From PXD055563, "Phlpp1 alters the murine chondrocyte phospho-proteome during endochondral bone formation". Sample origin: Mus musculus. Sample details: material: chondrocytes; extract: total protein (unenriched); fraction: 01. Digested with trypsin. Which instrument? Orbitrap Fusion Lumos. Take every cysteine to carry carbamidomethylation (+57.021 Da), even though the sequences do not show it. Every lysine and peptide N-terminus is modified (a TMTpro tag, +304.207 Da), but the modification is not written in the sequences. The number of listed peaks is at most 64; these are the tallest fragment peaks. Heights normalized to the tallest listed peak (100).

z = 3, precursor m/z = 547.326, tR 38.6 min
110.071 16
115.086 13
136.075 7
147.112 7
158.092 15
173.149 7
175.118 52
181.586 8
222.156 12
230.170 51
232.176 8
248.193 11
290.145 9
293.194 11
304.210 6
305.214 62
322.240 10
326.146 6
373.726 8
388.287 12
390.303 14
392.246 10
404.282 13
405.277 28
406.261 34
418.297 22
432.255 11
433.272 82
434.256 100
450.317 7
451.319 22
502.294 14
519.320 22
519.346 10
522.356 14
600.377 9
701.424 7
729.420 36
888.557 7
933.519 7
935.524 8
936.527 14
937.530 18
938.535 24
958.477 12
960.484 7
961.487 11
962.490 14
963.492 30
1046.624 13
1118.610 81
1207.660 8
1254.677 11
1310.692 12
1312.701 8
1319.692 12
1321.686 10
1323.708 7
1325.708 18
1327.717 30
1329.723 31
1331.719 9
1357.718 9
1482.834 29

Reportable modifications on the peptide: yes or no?
Nope.

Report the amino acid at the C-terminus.
K, that is, lysine.

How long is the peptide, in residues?
10 residues in total.

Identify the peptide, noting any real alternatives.
1. VRGEVASDAK	99%

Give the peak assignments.
whole tag (305.214), b4 2+ (373.726), b1 (404.282), y1 (451.319), b7 2+ (502.294), y2 (522.356), b3-NH3 (600.377), b4-NH3 (729.420), b8 (1118.610)

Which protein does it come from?
Galectin-1 (Lgals1, P16045), residues 20 to 29.